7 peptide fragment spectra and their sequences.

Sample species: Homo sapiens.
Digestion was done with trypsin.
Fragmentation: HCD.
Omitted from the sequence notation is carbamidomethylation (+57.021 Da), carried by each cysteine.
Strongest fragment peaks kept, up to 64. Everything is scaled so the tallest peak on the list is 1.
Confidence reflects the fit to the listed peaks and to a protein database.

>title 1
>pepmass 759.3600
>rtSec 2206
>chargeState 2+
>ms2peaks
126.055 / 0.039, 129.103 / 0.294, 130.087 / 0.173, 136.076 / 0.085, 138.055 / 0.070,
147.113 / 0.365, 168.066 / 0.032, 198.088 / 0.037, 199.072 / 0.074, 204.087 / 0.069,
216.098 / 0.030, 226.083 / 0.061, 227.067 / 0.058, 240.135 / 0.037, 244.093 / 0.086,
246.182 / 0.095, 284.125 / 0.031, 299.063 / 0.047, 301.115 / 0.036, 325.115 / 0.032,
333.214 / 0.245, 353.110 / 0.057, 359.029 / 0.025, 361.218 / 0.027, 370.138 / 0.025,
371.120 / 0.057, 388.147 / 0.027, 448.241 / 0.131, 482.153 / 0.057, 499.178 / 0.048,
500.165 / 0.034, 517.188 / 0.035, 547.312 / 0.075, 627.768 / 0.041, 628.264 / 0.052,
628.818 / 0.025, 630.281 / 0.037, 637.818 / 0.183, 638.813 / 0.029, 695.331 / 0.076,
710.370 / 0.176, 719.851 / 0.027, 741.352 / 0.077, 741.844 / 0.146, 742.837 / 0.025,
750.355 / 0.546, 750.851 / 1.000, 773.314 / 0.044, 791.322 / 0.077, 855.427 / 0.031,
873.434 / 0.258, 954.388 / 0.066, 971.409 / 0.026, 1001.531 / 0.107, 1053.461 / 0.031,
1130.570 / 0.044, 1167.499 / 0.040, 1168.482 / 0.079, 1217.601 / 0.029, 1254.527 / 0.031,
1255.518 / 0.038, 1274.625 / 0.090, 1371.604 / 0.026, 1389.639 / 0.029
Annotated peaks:
| m/z | ion |
|---|---|
| 147.113 | y1+ +K |
| 246.182 | y2+ +V |
| 333.214 | y3+ +S |
| 448.241 | y4+ +D |
| 547.312 | y5+ +V |
| 710.370 | y6+ +Y |
| 873.434 | y7+ +Y |
| 1001.531 | y8+ +K |
| 1130.570 | y9+ +E |
| 1217.601 | y10+ +S |
| 1274.625 | y11+ +G |
| 637.818 | y11++ |
| 1389.639 | y12+ +D |
| 695.331 | y12++ |
| 244.093 | b2+ +QD |
| 301.115 | b3+ +G |
| 388.147 | b4+ +S |
| 517.188 | b5+ +E |
| 971.409 | b8+ +KYY |
| 1371.604 | b12+ |
| 129.103 | y1-H2O+ |
| 130.087 | y1-NH3+ |
| 855.427 | y7-H2O+ |
| 628.818 | y11-H2O++ |
| 226.083 | b2-H2O+ |
| 227.067 | b2-NH3+ |
| 370.138 | b4-H2O+ |
| 371.120 | b4-NH3+ |
| 499.178 | b5-H2O+ |
| 500.165 | b5-NH3+ |
| 628.264 | b6-NH3+ |
| 791.322 | b7-NH3+ |
| 954.388 | b8-NH3+ |
| 1053.461 | b9-NH3+ |
| 1167.499 | b10-H2O+ |
| 1168.482 | b10-NH3+ |
| 1254.527 | b11-H2O+ |
| 1255.518 | b11-NH3+ |
| 627.768 | b11-H2O++ |
| 216.098 | a2+ |
| 750.355 | prec-H2O++ |
| 750.851 | prec-NH3++ |
| 136.076 | imm Y |
Top candidate: QDGSEKYYVDSVK 0.99

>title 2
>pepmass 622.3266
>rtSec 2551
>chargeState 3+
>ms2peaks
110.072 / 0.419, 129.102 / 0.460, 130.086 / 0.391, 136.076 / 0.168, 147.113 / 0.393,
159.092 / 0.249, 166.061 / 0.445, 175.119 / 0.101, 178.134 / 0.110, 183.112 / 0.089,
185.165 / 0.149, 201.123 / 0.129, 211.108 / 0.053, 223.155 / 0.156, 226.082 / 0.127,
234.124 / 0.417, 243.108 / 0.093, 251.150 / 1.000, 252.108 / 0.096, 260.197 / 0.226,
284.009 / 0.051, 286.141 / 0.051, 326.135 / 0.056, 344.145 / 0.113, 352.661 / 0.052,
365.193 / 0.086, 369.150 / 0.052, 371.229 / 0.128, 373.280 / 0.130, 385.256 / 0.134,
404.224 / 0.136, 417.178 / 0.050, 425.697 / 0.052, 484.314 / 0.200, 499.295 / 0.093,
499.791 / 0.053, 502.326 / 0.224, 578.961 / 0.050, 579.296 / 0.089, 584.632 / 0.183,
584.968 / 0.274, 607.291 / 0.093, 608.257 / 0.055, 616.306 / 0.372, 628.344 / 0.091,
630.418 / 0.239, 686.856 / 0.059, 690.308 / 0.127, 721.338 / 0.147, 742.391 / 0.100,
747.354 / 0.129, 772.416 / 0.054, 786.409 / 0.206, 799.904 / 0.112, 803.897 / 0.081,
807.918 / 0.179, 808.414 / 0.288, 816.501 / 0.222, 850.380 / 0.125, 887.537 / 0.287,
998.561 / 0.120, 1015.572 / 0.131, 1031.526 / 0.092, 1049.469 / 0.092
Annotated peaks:
| m/z | ion |
|---|---|
| 147.113 | y1+ +K |
| 260.197 | y2+ +L |
| 373.280 | y3+ +I |
| 502.326 | y4+ +E |
| 630.418 | y5+ +K |
| 816.501 | y6+ +W |
| 887.537 | y7+ +A |
| 686.856 | y11++ |
| 807.918 | y13++ +NQ |
| 584.632 | y14+++ +H |
| 251.150 | b2+ +IH |
| 365.193 | b3+ +N |
| 607.291 | b5+ +QN |
| 721.338 | b6+ +N |
| 850.380 | b7+ +E |
| 425.697 | b7++ |
| 1049.469 | b9+ +QA |
| 129.102 | y1-H2O+ |
| 130.086 | y1-NH3+ |
| 484.314 | y4-H2O+ |
| 998.561 | y8-NH3+ |
| 499.295 | y8-H2O++ |
| 499.791 | y8-NH3++ |
| 742.391 | y12-NH3++ |
| 352.661 | b6-NH3++ |
| 417.178 | b7-NH3++ |
| 223.155 | a2+ |
| 579.296 | a5+ |
| 243.108 | internal NQ |
| 252.108 | internal HN |
| 371.229 | internal KEI |
| 110.072 | imm H |
| 159.092 | imm W |
| 584.968 | y14+++ isotope |
| 808.414 | y13++ isotope |
Top candidate: IHNQNNEQAWKEILK 0.99

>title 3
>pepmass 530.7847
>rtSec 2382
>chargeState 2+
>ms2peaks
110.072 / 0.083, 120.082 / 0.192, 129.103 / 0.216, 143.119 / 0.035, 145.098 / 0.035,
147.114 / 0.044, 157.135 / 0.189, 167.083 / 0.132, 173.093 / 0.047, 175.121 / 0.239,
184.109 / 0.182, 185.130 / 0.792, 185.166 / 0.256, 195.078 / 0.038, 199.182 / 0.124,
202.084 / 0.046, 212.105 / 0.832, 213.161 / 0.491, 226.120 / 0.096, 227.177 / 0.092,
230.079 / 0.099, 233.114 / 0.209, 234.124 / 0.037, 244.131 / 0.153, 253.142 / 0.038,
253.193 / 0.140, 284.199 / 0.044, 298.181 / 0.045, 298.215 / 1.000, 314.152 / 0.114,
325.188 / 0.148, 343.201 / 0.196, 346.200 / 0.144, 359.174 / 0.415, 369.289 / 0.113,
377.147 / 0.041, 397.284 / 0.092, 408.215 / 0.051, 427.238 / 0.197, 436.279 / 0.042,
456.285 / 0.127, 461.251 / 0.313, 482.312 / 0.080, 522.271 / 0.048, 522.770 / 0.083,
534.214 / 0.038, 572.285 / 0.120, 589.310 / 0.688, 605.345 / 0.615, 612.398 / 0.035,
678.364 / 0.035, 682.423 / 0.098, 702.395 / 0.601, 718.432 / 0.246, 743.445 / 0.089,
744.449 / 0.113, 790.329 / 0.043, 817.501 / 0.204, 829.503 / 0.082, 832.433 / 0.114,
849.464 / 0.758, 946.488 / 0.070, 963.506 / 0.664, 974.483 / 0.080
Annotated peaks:
| m/z | ion |
|---|---|
| 175.121 | y1+ +R |
| 461.251 | y4+ +NTA |
| 589.310 | y5+ +Q |
| 702.395 | y6+ +L |
| 849.464 | y7+ +F |
| 963.506 | y8+ +N |
| 212.105 | b2+ +PN |
| 359.174 | b3+ +F |
| 572.285 | y5-NH3+ |
| 832.433 | y7-NH3+ |
| 946.488 | y8-NH3+ |
| 195.078 | b2-NH3+ |
| 184.109 | a2+ |
| 522.271 | prec-NH3++ |
| 145.098 | internal TA-CO |
| 173.093 | internal TA |
| 120.082 | imm F |
Top candidate: PNFLQNTAR 0.99

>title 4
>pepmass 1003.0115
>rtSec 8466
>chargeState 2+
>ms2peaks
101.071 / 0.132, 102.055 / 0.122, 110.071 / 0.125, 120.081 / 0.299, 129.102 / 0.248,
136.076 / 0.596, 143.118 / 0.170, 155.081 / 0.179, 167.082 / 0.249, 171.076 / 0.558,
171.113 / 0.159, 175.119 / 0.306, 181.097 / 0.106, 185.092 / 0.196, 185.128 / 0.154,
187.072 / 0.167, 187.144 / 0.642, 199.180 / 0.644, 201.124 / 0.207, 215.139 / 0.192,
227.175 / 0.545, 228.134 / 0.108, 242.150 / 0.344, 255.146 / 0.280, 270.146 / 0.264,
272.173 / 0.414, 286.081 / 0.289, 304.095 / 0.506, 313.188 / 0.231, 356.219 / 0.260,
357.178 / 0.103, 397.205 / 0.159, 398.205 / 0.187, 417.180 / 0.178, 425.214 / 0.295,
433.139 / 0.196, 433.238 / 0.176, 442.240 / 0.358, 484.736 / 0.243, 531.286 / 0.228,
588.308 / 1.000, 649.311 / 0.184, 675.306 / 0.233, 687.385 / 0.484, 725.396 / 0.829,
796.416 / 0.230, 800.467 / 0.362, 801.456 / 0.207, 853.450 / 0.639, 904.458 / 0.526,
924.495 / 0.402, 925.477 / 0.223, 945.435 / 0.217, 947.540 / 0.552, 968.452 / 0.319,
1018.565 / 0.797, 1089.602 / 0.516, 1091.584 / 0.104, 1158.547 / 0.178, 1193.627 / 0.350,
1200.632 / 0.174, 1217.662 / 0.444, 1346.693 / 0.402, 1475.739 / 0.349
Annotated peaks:
| m/z | ion |
|---|---|
| 175.119 | y1+ +R |
| 272.173 | y2+ +P |
| 531.286 | y5+ +SAT |
| 588.308 | y6+ +G |
| 687.385 | y7+ +V |
| 800.467 | y8+ +L |
| 947.540 | y9+ +F |
| 1018.565 | y10+ +A |
| 1089.602 | y11+ +A |
| 1217.662 | y12+ +Q |
| 1346.693 | y13+ +E |
| 1475.739 | y14+ +E |
| 255.146 | y2-NH3+ |
| 1200.632 | y12-NH3+ |
| 129.102 | a1+ |
| 270.146 | internal ATP |
| 357.178 | internal SATP |
| 101.071 | imm Q |
| 102.055 | imm E |
| 120.081 | imm F |
Top candidate: (carb)-LLEMEEQAAFLVGSATPR 0.99

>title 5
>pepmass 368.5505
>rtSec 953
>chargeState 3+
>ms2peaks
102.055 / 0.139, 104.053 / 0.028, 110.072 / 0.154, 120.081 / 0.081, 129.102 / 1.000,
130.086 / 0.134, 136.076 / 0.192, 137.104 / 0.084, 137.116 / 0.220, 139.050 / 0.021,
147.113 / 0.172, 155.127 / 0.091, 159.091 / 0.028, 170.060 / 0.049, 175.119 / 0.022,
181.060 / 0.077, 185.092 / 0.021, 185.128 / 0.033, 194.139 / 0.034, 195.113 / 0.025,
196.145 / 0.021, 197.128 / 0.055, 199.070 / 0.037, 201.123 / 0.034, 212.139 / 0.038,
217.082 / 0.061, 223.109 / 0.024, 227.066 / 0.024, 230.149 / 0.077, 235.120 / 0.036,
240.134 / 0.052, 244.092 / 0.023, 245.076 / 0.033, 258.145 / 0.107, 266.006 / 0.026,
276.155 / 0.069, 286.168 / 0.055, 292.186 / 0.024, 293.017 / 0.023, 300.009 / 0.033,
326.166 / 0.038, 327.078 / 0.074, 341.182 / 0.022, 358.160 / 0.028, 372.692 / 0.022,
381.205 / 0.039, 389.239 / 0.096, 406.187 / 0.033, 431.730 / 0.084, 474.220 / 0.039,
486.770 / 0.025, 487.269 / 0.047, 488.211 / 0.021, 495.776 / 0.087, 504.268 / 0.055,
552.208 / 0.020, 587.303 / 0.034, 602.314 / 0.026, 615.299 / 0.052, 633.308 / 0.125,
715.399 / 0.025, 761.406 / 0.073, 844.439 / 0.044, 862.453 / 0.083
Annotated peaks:
| m/z | ion |
|---|---|
| 147.113 | y1+ +K |
| 276.155 | y2+ +E |
| 389.239 | y3+ +L |
| 504.268 | y4+ +N(deam) |
| 633.308 | y5+ +E |
| 761.406 | y6+ +K |
| 381.205 | y6++ |
| 862.453 | y7+ +T |
| 431.730 | y7++ |
| 495.776 | y8++ +K |
| 715.399 | b6+ |
| 129.102 | y1-H2O+ |
| 130.086 | y1-NH3+ |
| 258.145 | y2-H2O+ |
| 615.299 | y5-H2O+ |
| 372.692 | y6-NH3++ |
| 844.439 | y7-H2O+ |
| 486.770 | y8-H2O++ |
| 358.160 | internal EN(deam)L |
| 474.220 | internal TKEN(deam) |
| 102.055 | imm E |
Top candidate: LKTKEN(deam)LEK 0.99

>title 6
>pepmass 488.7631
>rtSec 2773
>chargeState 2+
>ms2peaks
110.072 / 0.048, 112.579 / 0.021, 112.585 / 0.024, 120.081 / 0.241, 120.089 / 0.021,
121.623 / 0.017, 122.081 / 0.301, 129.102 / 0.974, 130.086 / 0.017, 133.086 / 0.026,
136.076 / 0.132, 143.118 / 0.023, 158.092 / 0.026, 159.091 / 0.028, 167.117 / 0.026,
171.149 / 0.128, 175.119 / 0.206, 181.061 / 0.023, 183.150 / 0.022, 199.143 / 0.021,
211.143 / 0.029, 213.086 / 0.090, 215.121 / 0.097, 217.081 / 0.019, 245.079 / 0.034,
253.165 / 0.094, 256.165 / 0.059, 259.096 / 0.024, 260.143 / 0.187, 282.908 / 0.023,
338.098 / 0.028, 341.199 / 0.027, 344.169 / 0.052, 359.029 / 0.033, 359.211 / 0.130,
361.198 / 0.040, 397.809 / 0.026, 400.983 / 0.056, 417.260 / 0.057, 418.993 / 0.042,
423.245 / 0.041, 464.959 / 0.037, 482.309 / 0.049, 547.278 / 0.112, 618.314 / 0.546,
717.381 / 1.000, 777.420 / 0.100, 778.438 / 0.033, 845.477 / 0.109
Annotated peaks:
| m/z | ion |
|---|---|
| 175.119 | y1+ +R |
| 361.198 | y2+ +W |
| 547.278 | y3+ +W |
| 618.314 | y4+ +A |
| 717.381 | y5+ +V |
| 845.477 | y6+ +K |
| 423.245 | y6++ |
| 260.143 | b2+ +MK |
| 359.211 | b3+ +V |
| 158.092 | y1-NH3+ |
| 344.169 | y2-NH3+ |
| 341.199 | b3-H2O+ |
| 159.091 | imm W |
Top candidate: MKVAWWR 0.99

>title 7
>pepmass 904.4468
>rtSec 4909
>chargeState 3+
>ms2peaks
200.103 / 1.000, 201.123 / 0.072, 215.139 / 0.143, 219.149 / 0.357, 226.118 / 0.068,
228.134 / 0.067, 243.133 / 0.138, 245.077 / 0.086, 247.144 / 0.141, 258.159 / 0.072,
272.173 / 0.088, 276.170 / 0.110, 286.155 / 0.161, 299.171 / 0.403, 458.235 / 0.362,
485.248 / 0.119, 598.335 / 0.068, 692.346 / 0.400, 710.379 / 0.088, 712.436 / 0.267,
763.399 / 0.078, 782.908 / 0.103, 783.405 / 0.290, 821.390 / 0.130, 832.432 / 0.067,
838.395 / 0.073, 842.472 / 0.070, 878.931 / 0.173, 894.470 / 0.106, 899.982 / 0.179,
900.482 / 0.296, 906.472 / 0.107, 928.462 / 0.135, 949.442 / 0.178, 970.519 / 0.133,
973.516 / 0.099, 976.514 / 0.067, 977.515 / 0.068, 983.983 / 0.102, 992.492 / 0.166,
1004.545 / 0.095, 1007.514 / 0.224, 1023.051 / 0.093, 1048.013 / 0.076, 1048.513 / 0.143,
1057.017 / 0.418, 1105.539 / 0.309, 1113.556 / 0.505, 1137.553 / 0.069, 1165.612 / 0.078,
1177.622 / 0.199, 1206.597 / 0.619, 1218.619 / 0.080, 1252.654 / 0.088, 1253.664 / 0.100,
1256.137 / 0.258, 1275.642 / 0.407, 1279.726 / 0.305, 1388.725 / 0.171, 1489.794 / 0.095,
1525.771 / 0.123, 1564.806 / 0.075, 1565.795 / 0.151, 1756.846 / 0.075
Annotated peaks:
| m/z | ion |
|---|---|
| 458.235 | y4+ |
| 692.346 | y6+ +PH |
| 821.390 | y7+ +E |
| 949.442 | y8+ +Q |
| 1048.513 | y9+ +V |
| 1105.539 | y10+ +G |
| 1218.619 | y11+ +L |
| 1275.642 | y12+ +G |
| 1388.725 | y13+ +L |
| 1525.771 | y14+ +H |
| 763.399 | y14++ |
| 1756.846 | y16+ +CA |
| 878.931 | y16++ |
| 928.462 | y17++ +V |
| 992.492 | y18++ +Q |
| 1057.017 | y19++ +E |
| 1113.556 | y20++ +L |
| 1206.597 | y21++ +W |
| 1256.137 | y22++ +V |
| 200.103 | b2+ +AQ |
| 299.171 | b3+ +V |
| 485.248 | b4+ +W |
| 598.335 | b5+ +L |
| 983.983 | y18-NH3++ |
| 1048.013 | y19-H2O++ |
| 215.139 | internal LE-CO |
| 228.134 | internal QV |
| 243.133 | internal LE |
| 258.159 | internal VW-CO |
| 286.155 | internal VW |
Top candidate: AQVWLEQVCAHLGLGVQEPHPGER selected as M+1 0.90